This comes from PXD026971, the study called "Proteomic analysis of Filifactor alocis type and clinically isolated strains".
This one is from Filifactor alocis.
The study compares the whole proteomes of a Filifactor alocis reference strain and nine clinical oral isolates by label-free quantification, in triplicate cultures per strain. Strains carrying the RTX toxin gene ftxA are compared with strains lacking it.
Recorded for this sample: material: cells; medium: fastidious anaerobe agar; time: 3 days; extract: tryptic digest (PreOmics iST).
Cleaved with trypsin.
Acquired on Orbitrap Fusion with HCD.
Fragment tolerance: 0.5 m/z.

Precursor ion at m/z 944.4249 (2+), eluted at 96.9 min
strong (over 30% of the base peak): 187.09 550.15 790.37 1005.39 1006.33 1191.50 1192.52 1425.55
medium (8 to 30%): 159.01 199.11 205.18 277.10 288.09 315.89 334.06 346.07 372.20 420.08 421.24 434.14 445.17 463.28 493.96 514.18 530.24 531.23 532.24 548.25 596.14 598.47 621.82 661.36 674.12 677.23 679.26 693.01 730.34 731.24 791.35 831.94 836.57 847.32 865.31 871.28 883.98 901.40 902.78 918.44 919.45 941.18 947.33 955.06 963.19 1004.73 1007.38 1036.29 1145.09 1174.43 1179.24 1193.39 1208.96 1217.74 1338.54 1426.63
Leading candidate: EGFESFWSQLEQDSAK (prob. 0.99)
Modified residues: none
Theoretical neutral mass: 1886.8323 Da
Explained intensity: 50%
Bond coverage: 11 of 15
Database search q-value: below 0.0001
Source protein: Peptidase, M20/M25/M40 family (HMPREF0389_00450, D6GS93)
Protein's organism: Filifactor alocis
Order not fixed by the main ion series: E1-G2, D13-K16
Labelled peaks:
420.08  y(4)+
548.25  y(5)+
677.23  y(6)+
790.37  y(7)+
918.44  y(8)+
1005.39  y(9)+
1191.50  y(10)+
596.14  y(10)++
1338.54  y(11)+
1425.55  y(12)+
187.09  b(2)+
334.06  b(3)+
550.15  b(5)+
288.09  y(3)-NH3+
530.24  y(5)-H2O+
901.40  y(8)-NH3+
1174.43  y(10)-NH3+
445.17  b(4)-H2O+
679.26  b(6)-H2O+
865.31  b(7)-H2O+
791.35  y(7)+ isotope
919.45  y(8)+ isotope
1192.52  y(10)+ isotope
1426.63  y(12)+ isotope